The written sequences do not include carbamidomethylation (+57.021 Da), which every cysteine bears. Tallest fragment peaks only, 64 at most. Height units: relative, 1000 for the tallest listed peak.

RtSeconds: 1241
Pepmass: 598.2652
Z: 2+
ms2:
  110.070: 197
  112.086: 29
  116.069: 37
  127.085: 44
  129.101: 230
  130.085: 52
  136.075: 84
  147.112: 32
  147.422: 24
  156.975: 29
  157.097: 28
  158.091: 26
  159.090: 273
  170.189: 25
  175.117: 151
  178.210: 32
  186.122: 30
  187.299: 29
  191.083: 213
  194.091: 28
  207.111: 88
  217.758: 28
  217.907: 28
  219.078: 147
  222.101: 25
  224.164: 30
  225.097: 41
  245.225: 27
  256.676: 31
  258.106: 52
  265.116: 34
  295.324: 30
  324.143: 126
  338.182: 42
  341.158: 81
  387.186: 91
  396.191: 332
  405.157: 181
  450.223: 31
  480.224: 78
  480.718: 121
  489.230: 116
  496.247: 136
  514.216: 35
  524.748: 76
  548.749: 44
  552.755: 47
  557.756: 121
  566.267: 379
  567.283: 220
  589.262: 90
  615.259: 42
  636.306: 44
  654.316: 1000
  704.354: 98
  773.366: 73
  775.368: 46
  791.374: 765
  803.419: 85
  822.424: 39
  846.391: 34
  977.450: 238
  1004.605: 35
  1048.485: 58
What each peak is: 175.117 is y1, 338.182 is y2, 496.247 is y4, 567.283 is y5, 654.316 is y6, 791.374 is y7, 396.191 is y7^2, 977.450 is y8, 489.230 is y8^2, 1048.485 is y9, 524.748 is y9^2, 219.078 is b2, 405.157 is b3, 158.091 is y1-17, 636.306 is y6-18, 773.366 is y7-18, 387.186 is y7-18^2, 480.224 is y8-18^2, 480.718 is y8-17^2, 341.158 is b3-64, 191.083 is a2, 566.267 is prec-64^2, 589.262 is prec-18^2, 225.097 is internal HS, 265.116 is internal TY, 324.143 is internal WH, 110.070 is imm(H), 112.086 is imm(R-17), 136.075 is imm(Y), 159.090 is imm(W)
Likeliest peptide: M[Oxidation]AWHSAGTYR
Chance of being right: 0.99
Could also be: -
Mods: oxidation on M1
Formula: C52H74N16O15S
Calculated mass: 1194.5240 Da
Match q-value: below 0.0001
Organism: Flavobacterium johnsoniae
Stretches of unproven order: G7-T8

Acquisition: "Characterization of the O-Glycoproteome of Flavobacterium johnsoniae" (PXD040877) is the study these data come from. Species: Flavobacterium johnsoniae UW101. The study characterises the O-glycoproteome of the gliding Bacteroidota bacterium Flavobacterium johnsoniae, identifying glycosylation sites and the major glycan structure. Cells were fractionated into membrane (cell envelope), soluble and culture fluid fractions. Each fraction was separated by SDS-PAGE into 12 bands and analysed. The sample: strain: UW101; material: soluble fraction; extract: SDS-PAGE gel bands, trypsin digest. The digesting enzyme was trypsin. Acquired on Orbitrap Fusion Lumos.